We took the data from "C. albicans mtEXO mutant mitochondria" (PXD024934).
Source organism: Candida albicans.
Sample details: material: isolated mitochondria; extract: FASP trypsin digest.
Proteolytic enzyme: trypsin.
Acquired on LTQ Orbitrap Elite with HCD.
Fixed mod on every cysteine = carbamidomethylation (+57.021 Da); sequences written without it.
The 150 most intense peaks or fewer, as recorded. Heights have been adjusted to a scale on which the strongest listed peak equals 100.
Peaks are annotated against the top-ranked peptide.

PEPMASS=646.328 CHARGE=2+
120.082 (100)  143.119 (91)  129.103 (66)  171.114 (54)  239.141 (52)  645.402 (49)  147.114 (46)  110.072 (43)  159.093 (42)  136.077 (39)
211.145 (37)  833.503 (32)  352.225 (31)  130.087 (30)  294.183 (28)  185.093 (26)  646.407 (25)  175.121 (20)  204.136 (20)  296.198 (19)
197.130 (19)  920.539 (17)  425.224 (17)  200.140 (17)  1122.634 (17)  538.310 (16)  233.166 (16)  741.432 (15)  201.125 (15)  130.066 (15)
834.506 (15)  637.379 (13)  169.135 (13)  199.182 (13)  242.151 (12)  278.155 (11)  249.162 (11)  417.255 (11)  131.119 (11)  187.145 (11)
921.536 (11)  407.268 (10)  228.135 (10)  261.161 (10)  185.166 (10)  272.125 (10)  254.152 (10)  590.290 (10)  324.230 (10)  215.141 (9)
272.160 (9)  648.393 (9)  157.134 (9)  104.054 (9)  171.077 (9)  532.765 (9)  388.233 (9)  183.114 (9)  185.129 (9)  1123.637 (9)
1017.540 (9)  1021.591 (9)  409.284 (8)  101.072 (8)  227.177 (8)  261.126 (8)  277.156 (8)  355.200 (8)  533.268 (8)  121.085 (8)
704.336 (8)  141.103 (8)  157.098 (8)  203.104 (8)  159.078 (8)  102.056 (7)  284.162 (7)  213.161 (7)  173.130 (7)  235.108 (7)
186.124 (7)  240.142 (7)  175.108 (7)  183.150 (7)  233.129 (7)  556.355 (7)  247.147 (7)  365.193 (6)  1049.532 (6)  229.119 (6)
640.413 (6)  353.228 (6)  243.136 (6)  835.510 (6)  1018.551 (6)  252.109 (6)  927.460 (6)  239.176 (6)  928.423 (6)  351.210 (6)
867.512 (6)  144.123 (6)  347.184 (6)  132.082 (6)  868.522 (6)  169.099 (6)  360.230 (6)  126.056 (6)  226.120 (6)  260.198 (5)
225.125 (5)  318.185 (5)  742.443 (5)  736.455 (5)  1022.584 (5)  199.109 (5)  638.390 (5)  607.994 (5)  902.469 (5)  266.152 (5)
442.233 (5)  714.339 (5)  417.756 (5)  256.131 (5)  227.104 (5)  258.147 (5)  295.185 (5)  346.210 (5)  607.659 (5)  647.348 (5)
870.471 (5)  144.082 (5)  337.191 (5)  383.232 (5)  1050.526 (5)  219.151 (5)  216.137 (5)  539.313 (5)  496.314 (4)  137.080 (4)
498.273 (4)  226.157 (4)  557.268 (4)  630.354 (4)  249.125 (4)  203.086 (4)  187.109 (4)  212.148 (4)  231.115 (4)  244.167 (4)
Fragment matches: 147.114 y(1), 204.136 y(2), 498.273 y(4), 927.460 y(8), 532.765 y(9)++, 228.135 b(2), 365.193 b(3), 129.103 y(1)-H2O, 130.087 y(1)-NH3, 186.124 y(2)-H2O, 187.109 y(2)-NH3, 347.184 b(3)-H2O, 200.140 a(2), 110.072 imm. H, 120.082 imm. F, 121.085 imm. F isotope, 533.268 y(9)++ isotope
Top hit: NLHNVTDFFGK - low
Precursor neutral mass: 1290.641 Da